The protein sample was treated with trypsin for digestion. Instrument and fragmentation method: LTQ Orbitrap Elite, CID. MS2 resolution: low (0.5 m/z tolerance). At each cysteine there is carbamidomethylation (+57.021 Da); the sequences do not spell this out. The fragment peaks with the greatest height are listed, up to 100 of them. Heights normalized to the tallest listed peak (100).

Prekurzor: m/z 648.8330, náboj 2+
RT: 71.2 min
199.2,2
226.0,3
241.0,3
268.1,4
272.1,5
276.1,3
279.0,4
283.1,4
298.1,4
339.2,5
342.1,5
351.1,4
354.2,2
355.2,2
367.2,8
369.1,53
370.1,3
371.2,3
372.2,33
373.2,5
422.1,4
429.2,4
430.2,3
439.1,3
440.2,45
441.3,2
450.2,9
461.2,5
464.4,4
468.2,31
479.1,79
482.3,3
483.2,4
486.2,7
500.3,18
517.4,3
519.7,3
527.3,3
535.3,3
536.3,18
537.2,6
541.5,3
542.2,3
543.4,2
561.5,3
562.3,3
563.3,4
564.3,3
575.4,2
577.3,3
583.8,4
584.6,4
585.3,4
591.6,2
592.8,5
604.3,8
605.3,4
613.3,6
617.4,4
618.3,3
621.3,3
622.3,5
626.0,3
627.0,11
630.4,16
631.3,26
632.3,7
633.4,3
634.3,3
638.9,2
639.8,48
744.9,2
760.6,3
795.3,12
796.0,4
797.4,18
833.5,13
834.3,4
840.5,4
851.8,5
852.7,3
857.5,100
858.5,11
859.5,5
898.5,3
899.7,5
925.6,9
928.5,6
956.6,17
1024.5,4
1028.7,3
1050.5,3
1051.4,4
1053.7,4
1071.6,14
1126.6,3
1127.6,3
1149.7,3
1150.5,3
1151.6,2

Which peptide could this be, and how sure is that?
[Gln->pyro-Glu]-QEQAPIFQPQK (confidence 99%)

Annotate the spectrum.
857.5: y7, 369.1: b3, 639.8: precursor-H2O^2+, 440.2: b4, 372.2: y3, 500.3: y4, 797.4: b7, 630.4: y5-NH3, 858.5: y7 isotope, 928.5: y8, 373.2: y3 isotope, 483.2: y4-NH3, 351.1: b3-H2O, 422.1: b4-H2O, 241.0: b2, 370.1: b3 isotope, 482.3: y4-H2O, 1150.5: b10, 355.2: y3-NH3, 1151.6: b10 isotope, 354.2: y3-H2O, 441.3: b4 isotope

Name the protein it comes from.
Putative Zn-dependent peptidase (HNR31_000712, A0A7V9Z4K1), residues 215 to 225.

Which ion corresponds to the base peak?
m/z 857.5 is labelled y7, which refers to the last 7 residues (PIFQPQK), charge 1+.

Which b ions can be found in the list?
b2, b3, b4, b7 and b10.

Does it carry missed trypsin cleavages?
Zero.